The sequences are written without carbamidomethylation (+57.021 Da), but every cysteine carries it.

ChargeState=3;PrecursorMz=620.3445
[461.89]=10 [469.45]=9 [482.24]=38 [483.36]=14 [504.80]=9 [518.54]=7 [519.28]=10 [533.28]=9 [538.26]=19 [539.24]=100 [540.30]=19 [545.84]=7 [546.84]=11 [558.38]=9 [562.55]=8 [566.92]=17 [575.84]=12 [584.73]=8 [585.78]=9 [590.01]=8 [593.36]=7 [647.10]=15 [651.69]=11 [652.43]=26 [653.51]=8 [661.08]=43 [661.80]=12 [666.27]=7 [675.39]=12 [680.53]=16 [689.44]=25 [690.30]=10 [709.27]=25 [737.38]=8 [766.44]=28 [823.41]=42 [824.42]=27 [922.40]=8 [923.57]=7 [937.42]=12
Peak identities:
- 461.89: y10++
- 469.45: b9++
- 482.24: y4
- 483.36: y4 13C
- 538.26: b11-H2O++
- 539.24: y5
- 540.30: y5 13C
- 566.92: b12-H2O++
- 575.84: b12++
- 652.43: y6
- 653.51: y6 13C
- 661.08: b14++
- 689.44: b15++
- 709.27: y7 or a7
- 737.38: b7
- 766.44: y8
- 823.41: y9
- 922.40: y10
- 937.42: b9
Plausible peptides:
#1 APHNGFLSLVGGGLGPVTR(+10)	0.99
Chemical formula: C77[13C]6H133N21[15N]4O23 | Monoisotopic mass: 1858.0089 Da | Mass error: +1.5 ppm | Intensity explained: 68% | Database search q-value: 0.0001 | Protein: Chondroitin sulfate proteoglycan 4 (CSPG4, Q6UVK1) | Precursor neutral mass: 1858.012 Da

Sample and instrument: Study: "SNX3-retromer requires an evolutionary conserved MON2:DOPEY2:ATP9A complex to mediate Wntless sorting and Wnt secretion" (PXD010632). The origin of the sample is Homo sapiens. The sample: strain: RPE-1; material: cell lysate; extract: GFP nanotrap immunoprecipitation; silac channels: GFP (light), GFP-SNX3 (medium), GFP-SNX12 (heavy). The peptides result from digestion with trypsin. Instrument: LTQ Orbitrap Velos (fragmentation by CID). The fragment scans are low resolution (about ±0.5 m/z).